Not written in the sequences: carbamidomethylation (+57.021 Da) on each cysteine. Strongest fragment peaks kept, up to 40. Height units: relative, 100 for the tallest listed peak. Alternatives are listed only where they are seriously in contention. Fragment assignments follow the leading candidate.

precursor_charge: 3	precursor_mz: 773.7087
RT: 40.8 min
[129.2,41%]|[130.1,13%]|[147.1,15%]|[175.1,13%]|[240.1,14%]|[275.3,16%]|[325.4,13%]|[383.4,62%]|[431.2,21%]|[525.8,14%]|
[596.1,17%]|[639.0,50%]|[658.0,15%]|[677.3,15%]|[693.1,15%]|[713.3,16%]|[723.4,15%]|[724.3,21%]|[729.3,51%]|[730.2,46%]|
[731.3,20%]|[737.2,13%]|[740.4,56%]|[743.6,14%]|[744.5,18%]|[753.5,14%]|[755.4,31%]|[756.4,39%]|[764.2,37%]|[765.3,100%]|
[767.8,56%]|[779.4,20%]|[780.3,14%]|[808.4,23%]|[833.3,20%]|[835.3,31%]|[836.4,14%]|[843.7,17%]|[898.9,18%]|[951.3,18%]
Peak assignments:
| m/z | ion |
|---|---|
| 767.8 | precursor-H2O³⁺ |
| 639.0 | y12²⁺ |
| 129.2 | y1-H2O |
| 835.3 | y8 |
| 779.4 | y15²⁺ |
| 833.3 | b8 |
| 951.3 | y18²⁺ |
| 843.7 | y16²⁺ |
| 147.1 | y1 |
| 836.4 | y8 M+1 |
| 525.8 | y10²⁺ |
| 325.4 | y6²⁺ |
Match: MTDASQKAPLPESKGETSGQEK
Probability correct: 90%
Explained intensity: 29%
Protein match: E3 ubiquitin-protein ligase RNF213 (Rnf213, E9Q555)
Residues: 221-242
Observed mass: 2318.104 Da
Residues whose order the peaks leave open: M1-A4, S5-Q6, P9-L10, P11-E12, S13-K14, G15-E16, T17-E21

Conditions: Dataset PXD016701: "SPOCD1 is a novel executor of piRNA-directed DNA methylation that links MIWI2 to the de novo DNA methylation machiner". The biological material was derived from Mus musculus. Recorded for this sample: material: foetal testis; time: embryonic day 16.5; genotype: wild type; treatment: benzonase; extract: anti-HA immunoprecipitation. Proteolytic enzyme: trypsin. Recorded with HCD fragmentation (instrument: Orbitrap Fusion Lumos). Expect fragment mass errors of up to 0.5 m/z.